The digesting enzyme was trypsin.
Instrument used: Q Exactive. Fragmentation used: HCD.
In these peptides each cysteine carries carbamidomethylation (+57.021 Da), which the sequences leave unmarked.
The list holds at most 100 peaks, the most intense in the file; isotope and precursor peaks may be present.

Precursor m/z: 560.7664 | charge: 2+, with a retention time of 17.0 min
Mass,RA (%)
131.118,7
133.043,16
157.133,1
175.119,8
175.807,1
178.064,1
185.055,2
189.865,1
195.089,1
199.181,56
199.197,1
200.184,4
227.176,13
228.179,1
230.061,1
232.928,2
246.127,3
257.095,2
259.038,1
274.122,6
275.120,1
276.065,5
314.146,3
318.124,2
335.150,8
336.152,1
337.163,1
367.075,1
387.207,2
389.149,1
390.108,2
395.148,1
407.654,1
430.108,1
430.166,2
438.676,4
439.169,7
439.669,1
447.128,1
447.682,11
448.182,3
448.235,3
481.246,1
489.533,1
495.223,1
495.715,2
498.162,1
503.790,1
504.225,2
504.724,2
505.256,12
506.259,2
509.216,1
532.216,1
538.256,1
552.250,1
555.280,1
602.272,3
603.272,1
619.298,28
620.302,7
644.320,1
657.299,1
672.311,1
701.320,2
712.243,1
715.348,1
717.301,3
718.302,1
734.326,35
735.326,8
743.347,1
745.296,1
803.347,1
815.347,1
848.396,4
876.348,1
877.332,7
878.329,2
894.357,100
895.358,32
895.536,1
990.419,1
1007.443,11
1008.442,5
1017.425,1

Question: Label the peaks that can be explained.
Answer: imm C(cam) 133.043, y1 175.119, a2 199.181, a2 iso1 200.184, b2 227.176, b2 iso1 228.179, int LC-CO 246.127, int LC 274.122, int CD 276.065, y2-NH3 318.124, y2 335.150, y2 iso1 336.152, b3 387.207, int LCD 389.149, int CDN 390.108, y7-H2O^2 438.676, y7-NH3^2 439.169, y7-NH3^2 iso1 439.669, int CDNG 447.128, y7^2 447.682, y7^2 iso1 448.182, y3 448.235, y8-H2O^2 495.223, y8-NH3^2 495.715, y8^2 504.225, y8^2 iso1 504.724, y4 505.256, y4 iso1 506.259, precursor-NH3^2 552.250, y5-NH3 602.272, y5-NH3 iso1 603.272, y5 619.298, y5 iso1 620.302, y6-NH3 717.301, y6-NH3 iso1 718.302, y6 734.326, y6 iso1 735.326, y7-H2O 876.348, y7-NH3 877.332, y7-NH3 iso1 878.329, y7 894.357, y7 iso1 895.358, y8-NH3 990.419, y8 1007.443, y8 iso1 1008.442

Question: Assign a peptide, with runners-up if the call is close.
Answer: LLCDNGLCR (99%)